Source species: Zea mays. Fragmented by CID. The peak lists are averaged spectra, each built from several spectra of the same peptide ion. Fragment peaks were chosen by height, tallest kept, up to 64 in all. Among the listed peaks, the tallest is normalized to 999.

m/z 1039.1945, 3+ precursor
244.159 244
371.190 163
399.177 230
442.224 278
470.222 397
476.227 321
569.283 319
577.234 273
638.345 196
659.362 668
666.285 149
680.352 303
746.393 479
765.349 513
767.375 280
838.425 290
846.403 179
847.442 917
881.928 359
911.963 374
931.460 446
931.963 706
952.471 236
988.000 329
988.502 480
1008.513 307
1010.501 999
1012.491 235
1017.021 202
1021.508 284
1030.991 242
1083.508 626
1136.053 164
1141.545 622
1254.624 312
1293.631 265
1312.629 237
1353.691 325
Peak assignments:
| m/z | ion |
|---|---|
| 244.159 | y2 +PK |
| 659.362 | y7 |
| 746.393 | y8 +S |
| 847.442 | y9 +T |
| 1010.501 | y10 +Y |
| 1141.545 | y11 +M |
| 1254.624 | y12 +I |
| 1353.691 | y13 +V |
| 911.963 | y18^2 |
| 1017.021 | y20^2 +PL |
| 371.190 | b4 |
| 442.224 | b5 +A |
| 638.345 | b7 +PV |
| 767.375 | b8 +E |
| 838.425 | b9 +A |
| 952.471 | b10 +N |
| 1083.508 | b11 +M |
| 1293.631 | b13 +PL |
| 1008.513 | y20-NH3^2 |
| 399.177 | int(PSDV) |
| 470.222 | int(PSDVA) |
| 569.283 | int(PSDVAV) |
ID: LGAEAPVEANMPLPSDVAVIMYTSGSTGLPK [99%]
Molecular formula: C137H223N33O45S2; Order taken from the database: L1-E4, P6-V7, P12-L13, P14-A18, G25-L29, P30-K31